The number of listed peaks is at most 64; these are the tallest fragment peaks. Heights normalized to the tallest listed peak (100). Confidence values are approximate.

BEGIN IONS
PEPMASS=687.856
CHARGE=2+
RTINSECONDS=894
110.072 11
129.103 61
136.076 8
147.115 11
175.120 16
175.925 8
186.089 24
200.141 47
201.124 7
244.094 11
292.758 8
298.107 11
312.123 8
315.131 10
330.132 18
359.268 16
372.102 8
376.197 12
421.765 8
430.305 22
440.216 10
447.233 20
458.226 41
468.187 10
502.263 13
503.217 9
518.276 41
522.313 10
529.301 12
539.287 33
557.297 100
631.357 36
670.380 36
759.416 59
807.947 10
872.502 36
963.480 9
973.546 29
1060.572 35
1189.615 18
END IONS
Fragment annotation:
175.120 y1
186.089 b2
298.107 b3-17
315.131 b3
376.197 y4
447.233 y5
503.217 b5
518.276 y6
631.357 y7
759.416 y8
872.502 y9
973.546 y10
1060.572 y11
1189.615 y12
Match: ANESTIQLAAGSGR, firm, 99%
Modifications: none
Chemical formula: C55H95N19O22
Bonds covered: 10 of 13
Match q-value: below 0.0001
Protein match: Prenylated flavin chaperone LpdD-like domain-containing protein (DEACI_2492, A0A8S0VXE2)
Species: Acididesulfobacillus acetoxydans
Observed mass: 1373.697 Da

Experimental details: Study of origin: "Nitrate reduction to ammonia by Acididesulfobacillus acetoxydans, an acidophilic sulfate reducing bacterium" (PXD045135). Sample from Acididesulfobacillus acetoxydans. Recorded for this sample: strain: DSM 29876; material: cells; medium: anoxic basal medium with glycerol and yeast extract; time: mid-exponential phase; treatment: sulfate as electron acceptor (20 mM sulfate). Proteolysis was carried out with trypsin. MS/MS on Orbitrap Exploris 480, fragmentation by HCD.